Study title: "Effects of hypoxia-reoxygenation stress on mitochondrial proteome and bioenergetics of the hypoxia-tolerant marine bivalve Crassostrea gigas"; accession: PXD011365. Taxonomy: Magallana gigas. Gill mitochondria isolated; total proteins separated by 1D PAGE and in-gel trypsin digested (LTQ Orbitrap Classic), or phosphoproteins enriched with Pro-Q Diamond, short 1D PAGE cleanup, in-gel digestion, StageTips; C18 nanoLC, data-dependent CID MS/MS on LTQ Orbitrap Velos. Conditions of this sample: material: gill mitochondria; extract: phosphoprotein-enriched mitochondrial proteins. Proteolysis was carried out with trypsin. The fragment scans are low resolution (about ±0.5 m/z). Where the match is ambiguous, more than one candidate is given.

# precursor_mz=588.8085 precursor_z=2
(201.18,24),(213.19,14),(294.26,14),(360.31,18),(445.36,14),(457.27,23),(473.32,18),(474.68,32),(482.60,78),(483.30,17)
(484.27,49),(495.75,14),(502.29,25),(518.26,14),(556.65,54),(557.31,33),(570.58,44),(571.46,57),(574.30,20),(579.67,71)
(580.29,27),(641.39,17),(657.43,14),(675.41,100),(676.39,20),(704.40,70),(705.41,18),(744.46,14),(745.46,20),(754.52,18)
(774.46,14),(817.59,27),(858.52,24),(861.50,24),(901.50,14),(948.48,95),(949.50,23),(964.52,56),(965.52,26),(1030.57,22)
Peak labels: 574.30 y(5); 675.41 y(6) +T; 774.46 y(7) +V; 861.50 y(8) +S; 948.48 y(9) +S; 474.68 y(9)^2; 502.29 b(5); 1030.57 b(10); 557.31 y(5)-NH3; 657.43 y(6)-H2O; 484.27 b(5)-H2O; 201.18 a(2) or y(2)-NH3; 579.67 prec-H2O^2; 676.39 y(6) M+1; 949.50 y(9) M+1
Best match: DISSVTDQLAK 99%
Modified residues: none | Intensity explained: 44% | Backbone bonds with an ion: 6 of 10 | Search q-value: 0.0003 | Measured neutral mass: 1175.602 Da | Residues whose order the peaks leave open: D1-I2, D7-A10